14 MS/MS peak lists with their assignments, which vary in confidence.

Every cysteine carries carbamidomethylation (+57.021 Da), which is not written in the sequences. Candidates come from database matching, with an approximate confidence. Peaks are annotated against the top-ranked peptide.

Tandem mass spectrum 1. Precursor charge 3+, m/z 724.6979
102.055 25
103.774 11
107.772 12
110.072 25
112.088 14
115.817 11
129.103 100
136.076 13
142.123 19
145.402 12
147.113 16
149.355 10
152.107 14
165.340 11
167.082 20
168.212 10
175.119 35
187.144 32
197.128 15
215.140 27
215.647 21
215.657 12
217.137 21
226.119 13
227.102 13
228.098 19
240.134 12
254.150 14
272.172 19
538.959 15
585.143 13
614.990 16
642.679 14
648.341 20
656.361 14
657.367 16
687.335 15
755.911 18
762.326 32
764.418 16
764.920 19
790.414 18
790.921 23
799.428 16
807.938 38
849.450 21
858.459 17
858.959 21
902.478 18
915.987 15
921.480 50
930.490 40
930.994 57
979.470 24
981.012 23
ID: no reliable match

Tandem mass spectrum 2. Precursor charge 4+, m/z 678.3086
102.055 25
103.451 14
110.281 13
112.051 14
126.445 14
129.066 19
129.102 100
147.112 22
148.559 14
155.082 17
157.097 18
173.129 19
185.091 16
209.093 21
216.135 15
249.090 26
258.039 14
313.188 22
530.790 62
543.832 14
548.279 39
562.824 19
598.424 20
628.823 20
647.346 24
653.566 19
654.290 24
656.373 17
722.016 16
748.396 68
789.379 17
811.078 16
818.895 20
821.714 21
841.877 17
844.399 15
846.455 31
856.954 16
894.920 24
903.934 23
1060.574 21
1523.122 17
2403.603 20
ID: no peptide assigned

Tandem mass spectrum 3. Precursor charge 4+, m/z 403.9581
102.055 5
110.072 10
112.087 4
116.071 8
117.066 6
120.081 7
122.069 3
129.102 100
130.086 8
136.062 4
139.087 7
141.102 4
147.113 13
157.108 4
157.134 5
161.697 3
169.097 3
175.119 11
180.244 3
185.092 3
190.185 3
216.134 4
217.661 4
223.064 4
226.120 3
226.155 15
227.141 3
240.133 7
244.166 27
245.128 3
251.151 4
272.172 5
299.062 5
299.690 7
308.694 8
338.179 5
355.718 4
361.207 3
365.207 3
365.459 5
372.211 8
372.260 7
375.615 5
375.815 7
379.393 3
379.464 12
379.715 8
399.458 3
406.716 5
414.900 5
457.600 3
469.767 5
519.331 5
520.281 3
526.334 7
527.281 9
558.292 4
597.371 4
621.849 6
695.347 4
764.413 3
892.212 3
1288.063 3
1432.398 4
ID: unidentified

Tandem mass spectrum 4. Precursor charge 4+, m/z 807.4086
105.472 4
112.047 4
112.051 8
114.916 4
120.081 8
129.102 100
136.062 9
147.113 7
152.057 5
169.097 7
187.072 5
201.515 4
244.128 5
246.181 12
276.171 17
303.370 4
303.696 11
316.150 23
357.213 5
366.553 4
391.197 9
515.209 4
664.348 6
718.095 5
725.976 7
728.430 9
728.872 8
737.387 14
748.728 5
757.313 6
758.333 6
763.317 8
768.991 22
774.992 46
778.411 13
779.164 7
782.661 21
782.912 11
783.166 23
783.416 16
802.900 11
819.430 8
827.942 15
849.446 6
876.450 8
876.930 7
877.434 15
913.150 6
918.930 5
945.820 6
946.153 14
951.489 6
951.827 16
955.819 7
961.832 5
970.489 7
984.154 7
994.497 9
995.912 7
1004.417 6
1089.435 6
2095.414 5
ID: not identified

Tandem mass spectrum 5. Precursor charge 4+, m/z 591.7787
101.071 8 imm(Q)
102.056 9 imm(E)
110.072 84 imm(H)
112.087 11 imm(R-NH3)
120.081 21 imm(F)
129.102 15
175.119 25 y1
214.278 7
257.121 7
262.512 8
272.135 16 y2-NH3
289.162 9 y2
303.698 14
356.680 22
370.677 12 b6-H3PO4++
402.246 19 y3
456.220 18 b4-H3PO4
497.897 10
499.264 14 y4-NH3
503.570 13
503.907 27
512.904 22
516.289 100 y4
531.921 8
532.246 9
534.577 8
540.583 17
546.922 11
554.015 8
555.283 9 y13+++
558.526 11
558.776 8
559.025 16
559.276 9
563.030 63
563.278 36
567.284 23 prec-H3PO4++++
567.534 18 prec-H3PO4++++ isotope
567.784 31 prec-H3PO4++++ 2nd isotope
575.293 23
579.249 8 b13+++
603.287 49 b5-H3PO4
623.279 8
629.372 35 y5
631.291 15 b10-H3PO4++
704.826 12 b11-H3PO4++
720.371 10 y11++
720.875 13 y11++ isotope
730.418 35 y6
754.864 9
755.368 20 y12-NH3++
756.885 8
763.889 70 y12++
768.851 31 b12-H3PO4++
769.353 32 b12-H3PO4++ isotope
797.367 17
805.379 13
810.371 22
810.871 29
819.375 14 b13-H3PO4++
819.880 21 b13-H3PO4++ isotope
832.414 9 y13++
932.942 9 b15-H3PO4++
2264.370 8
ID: RT(ph)ESFHSYRDFQTINLNR
Probability correct: 55%
Runners-up: RTES(ph)FHSYRDFQTINLNR [45%]
Same sequence; the site is what is uncertain.

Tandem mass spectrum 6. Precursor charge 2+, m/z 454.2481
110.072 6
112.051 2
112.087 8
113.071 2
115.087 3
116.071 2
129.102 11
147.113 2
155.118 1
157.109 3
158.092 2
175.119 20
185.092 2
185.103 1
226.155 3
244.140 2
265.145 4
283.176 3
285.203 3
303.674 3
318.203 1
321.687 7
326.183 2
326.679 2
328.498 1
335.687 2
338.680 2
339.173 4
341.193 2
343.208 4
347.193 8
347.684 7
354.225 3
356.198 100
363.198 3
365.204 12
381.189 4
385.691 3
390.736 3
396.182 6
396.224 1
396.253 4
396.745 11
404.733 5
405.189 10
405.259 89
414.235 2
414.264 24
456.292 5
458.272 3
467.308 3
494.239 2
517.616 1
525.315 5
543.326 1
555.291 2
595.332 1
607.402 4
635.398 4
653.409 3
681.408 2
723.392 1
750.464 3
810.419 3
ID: unknown

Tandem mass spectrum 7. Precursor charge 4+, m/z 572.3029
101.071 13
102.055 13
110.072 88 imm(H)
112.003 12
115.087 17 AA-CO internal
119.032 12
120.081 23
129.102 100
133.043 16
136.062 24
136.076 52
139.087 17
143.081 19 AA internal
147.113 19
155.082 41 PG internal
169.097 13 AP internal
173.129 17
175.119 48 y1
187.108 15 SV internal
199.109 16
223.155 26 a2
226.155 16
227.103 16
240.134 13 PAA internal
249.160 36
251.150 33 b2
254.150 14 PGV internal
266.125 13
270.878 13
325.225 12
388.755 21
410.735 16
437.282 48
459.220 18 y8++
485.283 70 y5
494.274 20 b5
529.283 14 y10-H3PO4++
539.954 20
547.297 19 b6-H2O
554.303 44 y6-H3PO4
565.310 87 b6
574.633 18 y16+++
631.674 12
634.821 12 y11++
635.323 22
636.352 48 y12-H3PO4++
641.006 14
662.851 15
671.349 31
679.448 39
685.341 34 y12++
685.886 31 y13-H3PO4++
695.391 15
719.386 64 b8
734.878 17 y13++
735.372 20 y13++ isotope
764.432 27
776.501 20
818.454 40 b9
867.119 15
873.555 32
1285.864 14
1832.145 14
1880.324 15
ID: HLSVGAPGVVTITHHKS(ph)PAAAR
Probability correct: 99%
Monoisotopic mass: 2285.1794 Da
Precursor mass error: +1.4 ppm
Share of listed intensity explained: 52%

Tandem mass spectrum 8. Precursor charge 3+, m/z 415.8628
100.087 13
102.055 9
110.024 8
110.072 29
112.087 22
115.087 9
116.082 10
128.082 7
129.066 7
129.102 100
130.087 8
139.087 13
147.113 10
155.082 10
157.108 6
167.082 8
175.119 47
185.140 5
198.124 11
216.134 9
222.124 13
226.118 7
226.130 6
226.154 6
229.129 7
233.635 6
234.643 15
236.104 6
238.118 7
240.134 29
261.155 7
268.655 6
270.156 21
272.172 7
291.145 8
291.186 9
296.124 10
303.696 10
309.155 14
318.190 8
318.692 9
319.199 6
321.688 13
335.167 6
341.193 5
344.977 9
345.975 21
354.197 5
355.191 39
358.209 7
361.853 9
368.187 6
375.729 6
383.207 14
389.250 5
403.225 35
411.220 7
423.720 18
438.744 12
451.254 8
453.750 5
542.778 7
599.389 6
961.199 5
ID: no peptide assigned

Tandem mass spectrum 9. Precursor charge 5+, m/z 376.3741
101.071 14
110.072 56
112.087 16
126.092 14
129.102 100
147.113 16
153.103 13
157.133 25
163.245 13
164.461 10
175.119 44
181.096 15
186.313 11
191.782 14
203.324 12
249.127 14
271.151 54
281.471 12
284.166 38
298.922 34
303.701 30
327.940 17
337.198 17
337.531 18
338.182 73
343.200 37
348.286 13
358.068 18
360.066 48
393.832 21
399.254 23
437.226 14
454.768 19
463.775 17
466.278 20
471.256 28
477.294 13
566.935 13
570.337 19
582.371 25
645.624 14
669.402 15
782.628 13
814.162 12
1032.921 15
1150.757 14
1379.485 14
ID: not identified

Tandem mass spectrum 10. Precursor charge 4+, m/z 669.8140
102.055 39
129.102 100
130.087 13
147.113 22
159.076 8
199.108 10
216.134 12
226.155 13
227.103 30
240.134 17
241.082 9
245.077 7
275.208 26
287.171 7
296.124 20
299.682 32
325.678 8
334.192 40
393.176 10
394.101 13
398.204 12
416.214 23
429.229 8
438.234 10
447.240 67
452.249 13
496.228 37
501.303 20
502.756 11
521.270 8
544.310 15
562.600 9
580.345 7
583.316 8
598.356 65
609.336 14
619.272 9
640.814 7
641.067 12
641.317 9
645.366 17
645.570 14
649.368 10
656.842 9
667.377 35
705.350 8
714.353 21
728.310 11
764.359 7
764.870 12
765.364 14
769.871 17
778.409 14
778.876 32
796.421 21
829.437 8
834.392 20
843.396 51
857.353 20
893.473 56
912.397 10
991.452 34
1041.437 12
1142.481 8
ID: unknown

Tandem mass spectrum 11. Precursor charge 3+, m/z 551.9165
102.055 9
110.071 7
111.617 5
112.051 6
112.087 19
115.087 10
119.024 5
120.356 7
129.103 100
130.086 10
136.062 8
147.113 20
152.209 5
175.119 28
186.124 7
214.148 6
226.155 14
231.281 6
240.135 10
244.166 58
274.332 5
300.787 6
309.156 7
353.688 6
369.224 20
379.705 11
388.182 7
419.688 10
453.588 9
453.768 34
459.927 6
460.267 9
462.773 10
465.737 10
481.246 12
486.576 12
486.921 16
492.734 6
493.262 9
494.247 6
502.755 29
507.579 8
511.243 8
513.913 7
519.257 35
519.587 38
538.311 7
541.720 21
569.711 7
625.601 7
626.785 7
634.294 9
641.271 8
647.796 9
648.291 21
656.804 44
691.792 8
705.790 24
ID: unidentified

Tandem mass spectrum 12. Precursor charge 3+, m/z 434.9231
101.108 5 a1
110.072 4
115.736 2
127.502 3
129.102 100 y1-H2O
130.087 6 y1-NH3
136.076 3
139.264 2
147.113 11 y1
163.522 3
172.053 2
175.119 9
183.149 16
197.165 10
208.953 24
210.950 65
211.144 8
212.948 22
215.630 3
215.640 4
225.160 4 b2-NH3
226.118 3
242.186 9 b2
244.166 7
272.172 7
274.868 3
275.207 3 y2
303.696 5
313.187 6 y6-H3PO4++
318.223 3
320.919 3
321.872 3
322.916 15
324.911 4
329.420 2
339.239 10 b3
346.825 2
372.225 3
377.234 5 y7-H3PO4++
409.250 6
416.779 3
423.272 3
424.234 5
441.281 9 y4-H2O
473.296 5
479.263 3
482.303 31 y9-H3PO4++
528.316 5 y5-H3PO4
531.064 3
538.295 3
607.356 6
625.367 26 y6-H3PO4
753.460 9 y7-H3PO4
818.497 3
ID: KIPLKPS(ph)PSKK
Probability correct: 65%
Runners-up: KIPLKPSPS(ph)KK [35%]
Same sequence; the site is what is uncertain.

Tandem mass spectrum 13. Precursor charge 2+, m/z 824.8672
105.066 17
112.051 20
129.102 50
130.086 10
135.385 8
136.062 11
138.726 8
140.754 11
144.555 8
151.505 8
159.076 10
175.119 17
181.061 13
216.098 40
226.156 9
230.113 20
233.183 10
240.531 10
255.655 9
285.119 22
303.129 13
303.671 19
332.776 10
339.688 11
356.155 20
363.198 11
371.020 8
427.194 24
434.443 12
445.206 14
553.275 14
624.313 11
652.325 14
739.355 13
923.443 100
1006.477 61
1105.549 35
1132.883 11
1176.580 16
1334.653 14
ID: no confident match

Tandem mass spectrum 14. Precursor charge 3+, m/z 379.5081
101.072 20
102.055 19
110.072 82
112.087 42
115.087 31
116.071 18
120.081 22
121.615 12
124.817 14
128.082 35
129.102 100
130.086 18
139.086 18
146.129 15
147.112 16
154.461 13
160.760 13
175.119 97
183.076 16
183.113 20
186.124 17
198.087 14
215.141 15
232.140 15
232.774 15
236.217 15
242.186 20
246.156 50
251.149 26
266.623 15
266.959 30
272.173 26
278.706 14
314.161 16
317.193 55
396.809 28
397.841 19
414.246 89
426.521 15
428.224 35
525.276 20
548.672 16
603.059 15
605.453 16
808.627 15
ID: unknown

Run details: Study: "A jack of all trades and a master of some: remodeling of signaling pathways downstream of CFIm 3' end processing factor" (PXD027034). The sample originates from Homo sapiens. MS used: Q Exactive HF.